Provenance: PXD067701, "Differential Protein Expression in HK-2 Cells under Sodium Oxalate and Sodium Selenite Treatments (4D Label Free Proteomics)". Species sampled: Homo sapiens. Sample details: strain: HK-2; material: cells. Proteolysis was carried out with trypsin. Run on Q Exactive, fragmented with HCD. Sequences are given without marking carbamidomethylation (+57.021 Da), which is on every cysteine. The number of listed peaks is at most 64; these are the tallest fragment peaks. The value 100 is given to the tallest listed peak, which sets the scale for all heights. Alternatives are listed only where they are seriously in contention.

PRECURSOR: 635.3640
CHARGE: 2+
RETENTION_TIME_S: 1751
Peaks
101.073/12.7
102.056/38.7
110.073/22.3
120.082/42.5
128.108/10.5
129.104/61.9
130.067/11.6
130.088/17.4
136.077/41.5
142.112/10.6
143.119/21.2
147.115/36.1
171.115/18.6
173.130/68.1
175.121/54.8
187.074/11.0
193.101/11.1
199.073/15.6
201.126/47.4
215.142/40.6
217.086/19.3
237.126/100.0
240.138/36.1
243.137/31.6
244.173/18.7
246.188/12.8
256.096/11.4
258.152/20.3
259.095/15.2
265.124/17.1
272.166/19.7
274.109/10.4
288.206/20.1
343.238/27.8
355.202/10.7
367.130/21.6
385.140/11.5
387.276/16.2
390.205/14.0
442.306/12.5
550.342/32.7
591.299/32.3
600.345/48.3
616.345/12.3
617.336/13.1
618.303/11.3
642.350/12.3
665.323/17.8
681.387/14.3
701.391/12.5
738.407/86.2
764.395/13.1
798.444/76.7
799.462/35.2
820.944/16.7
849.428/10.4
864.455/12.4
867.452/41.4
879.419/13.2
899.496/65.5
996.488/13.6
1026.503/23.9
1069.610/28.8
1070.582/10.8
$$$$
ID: VTGITPTPLGEGK, secure
Molecular formula: C56H96N14O19; Mass error: +12.5 ppm; Explained intensity: 35%; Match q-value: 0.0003; Species: Homo sapiens; Measured neutral mass: 1268.713 Da
Ion assignments: 147.12 (y1 +K), 390.21 (y4 +GEG), 600.35 (y6 +PL), 701.39 (y7 +T), 798.44 (y8 +P), 899.50 (y9 +T), 1069.61 (y11 +GI), 201.13 (b2 +VT), 258.15 (b3 +G), 129.10 (y1-H2O), 130.09 (y1-NH3), 240.14 (b3-H2O), 173.13 (a2), 272.17 (int. TGI), 102.06 (immonium E)